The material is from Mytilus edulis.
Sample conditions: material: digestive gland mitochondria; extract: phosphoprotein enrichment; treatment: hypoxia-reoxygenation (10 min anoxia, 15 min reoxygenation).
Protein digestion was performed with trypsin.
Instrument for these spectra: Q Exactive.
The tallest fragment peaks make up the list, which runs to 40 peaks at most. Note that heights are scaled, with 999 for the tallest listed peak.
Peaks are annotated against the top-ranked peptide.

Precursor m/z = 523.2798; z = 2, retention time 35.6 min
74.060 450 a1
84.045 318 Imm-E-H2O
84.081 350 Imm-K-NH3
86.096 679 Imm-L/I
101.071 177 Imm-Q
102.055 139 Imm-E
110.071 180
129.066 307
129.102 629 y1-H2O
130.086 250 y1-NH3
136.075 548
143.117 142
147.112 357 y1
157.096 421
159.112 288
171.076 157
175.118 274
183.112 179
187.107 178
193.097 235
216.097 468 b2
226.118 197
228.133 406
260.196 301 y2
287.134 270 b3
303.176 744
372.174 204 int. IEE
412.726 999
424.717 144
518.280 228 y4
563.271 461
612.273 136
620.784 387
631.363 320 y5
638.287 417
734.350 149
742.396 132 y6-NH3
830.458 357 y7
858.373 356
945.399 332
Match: TNAQIEEIK (near certain)
Modifications: none; Intensity explained: 42%; Protein: Annexin (MEDL_9599, A0A8S3QGC9); Location: 314-322; Organism: Mytilus edulis; Measured neutral mass: 1044.545 Da